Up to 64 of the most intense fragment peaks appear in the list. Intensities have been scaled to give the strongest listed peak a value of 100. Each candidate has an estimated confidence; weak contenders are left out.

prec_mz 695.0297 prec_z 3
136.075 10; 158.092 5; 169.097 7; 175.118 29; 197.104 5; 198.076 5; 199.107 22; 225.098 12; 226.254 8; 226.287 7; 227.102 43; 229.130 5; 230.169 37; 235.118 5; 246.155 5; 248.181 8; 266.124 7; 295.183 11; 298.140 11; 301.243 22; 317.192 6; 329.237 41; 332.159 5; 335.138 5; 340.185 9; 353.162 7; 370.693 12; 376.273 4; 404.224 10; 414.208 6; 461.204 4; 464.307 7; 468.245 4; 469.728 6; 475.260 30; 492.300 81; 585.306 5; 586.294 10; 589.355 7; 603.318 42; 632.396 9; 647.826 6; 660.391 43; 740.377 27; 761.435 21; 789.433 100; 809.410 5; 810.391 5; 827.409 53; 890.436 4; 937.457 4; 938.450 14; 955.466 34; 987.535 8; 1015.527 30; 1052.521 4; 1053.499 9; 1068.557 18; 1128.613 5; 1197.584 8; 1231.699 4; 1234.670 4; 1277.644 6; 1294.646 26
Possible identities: {"(+229.16)-VYPAEPELQSHQASAAR": "99%"}
Modifications: a TMT 6/10/11-plex tag on the N-terminus
Theoretical neutral mass: 2082.0697 Da
Precursor mass error: -1.2 ppm
Explained intensity: 91%
Backbone bonds with an ion: 16 of 16
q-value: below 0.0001
Taxon: Homo sapiens
Neutral mass: 2082.067 Da
Order not shown by the fragments: none
Peak labels:
136.075 10 <Y immonium>; 158.092 5 <y1-NH3>; 169.097 7 <int PA>; 175.118 29 <y1>; 197.104 5 <int SH-CO>; 198.076 5 <?>; 199.107 22 <int EP-CO>; 225.098 12 <int SH>; 226.254 8 <?>; 226.287 7 <?>; 227.102 43 <int EP>; 229.130 5 <y2-NH3>; 230.169 37 <whole tag>; 235.118 5 <?>; 246.155 5 <y2>; 248.181 8 <?>; 266.124 7 <int HQ>; 295.183 11 <?>; 298.140 11 <int PAE>; 301.243 22 <a1>; 317.192 6 <y3>; 329.237 41 <b1>; 332.159 5 <int YPA>; 335.138 5 <?>; 340.185 9 <int PEL>; 353.162 7 <?>; 370.693 12 <y7++>; 376.273 4 <?>; 404.224 10 <y4>; 414.208 6 <y8++>; 461.204 4 <int YPAE>; 464.307 7 <a2>; 468.245 4 <int PELQ>; 469.728 6 <y9-NH3++>; 475.260 30 <y5>; 492.300 81 <b2>; 585.306 5 <y6-H2O>; 586.294 10 <y6-NH3>; 589.355 7 <b3>; 603.318 42 <y6>; 632.396 9 <a4>; 647.826 6 <y12++>; 660.391 43 <b4>; 740.377 27 <y7>; 761.435 21 <a5>; 789.433 100 <b5>; 809.410 5 <?>; 810.391 5 <y8-NH3>; 827.409 53 <y8>; 890.436 4 <?>; 937.457 4 <y9-H2O>; 938.450 14 <y9-NH3>; 955.466 34 <y9>; 987.535 8 <a7>; 1015.527 30 <b7>; 1052.521 4 <?>; 1053.499 9 <?>; 1068.557 18 <y10>; 1128.613 5 <b8>; 1197.584 8 <y11>; 1231.699 4 <?>; 1234.670 4 <?>; 1277.644 6 <?>; 1294.646 26 <y12>

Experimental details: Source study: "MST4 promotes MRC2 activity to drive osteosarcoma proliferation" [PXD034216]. The specimen is from Homo sapiens. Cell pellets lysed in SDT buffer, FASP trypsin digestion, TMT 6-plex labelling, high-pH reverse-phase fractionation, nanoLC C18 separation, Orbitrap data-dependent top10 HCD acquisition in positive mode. Recorded for this sample: strain: SaOS-2; material: osteosarcoma cells; tmt mix: MST4 overexpression and empty vector control, three replicates each. The peptides result from digestion with trypsin. Fragment spectra were generated by HCD and measured on Orbitrap Fusion.